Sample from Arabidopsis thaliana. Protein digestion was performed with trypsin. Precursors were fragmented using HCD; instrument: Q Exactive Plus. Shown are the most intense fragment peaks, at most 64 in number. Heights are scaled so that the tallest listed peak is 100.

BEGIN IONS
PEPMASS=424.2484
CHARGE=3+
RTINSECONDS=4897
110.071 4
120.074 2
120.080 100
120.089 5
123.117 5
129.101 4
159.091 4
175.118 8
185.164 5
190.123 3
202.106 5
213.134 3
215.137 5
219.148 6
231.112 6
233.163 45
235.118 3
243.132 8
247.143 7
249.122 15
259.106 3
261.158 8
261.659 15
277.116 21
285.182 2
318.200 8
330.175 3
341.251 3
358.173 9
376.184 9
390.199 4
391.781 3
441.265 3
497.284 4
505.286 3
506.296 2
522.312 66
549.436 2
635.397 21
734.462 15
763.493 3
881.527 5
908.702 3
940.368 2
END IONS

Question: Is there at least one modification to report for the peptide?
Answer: No modification to report.

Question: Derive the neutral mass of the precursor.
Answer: Taking the proton mass 1.00728 off the m/z and then multiplying by 3 gives 1269.723 Da.

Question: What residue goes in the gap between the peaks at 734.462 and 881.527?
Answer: Subtraction gives 147.065, which matches the residue mass of phenylalanine (F) (147.068).

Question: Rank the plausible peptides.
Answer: FLEFVLPHIR
Estimated probability: 99%

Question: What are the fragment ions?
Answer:
- 175.118: y1
- 213.134: y3++
- 522.312: y4
- 261.659: y4++
- 635.397: y5
- 318.200: y5++
- 734.462: y6
- 881.527: y7
- 441.265: y7++
- 261.158: b2
- 390.199: b3
- 505.286: y4-NH3
- 233.163: a2
- 215.137: internal LE-CO
- 219.148: internal FV-CO
- 235.118: internal PH
- 243.132: internal LE
- 247.143: internal FV
- 249.122: internal EF-CO
- 259.106: internal EF-H2O
- 277.116: internal EF
- 358.173: internal EFV-H2O
- 376.184: internal EFV
- 110.071: imm H
- 120.080: imm F

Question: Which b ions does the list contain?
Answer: b2 and b3.

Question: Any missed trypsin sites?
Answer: None.

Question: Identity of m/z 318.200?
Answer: The annotation at m/z 318.200 is y5++, which stands for the last 5 residues (LPHIR), charge 2+.